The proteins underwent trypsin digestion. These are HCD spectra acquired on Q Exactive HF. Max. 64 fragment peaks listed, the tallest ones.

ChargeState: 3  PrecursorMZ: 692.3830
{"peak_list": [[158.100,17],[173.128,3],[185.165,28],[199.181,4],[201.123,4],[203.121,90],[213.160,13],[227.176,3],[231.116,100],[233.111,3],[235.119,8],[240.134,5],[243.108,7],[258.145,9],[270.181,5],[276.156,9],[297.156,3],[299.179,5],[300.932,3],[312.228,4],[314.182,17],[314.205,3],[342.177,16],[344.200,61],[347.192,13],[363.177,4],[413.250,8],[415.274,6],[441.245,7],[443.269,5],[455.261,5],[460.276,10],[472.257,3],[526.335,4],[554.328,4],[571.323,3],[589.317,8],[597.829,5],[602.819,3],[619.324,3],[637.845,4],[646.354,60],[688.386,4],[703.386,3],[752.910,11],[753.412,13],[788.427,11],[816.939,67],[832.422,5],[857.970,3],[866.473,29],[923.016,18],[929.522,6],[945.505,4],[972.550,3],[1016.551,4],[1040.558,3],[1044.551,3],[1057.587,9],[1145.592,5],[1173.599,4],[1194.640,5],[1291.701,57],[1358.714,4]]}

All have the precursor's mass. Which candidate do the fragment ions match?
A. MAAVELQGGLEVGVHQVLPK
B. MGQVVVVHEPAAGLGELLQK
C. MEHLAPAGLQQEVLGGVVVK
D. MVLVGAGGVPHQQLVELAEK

MVLVGAGGVPHQQLVELAEK (D).

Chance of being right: 0.99
Matched peaks: 185.17 int VL-CO, 203.12 a2, 213.16 int VL, 231.12 b2, 235.12 int PH, 243.11 int GAGG, 258.15 y2-H2O, 270.18 int LVG, 276.16 y2, 312.23 int VLV, 344.20 b3, 347.19 y3, 363.18 int PHQ, 415.27 a4, 443.27 b4, 460.28 y4, 571.32 b6, 589.32 y5, 597.83 y10^2+, 646.35 y11^2+, 688.39 y6, 703.39 int PHQQLV, 752.91 y14^2+, 753.41 y14^2+ 13C, 788.43 y15^2+, 816.94 y16^2+, 866.47 y17^2+, 923.02 y18^2+, 929.52 y8, 972.55 y19^2+, 1040.56 y9-NH3, 1057.59 y9, 1194.64 y10, 1291.70 y11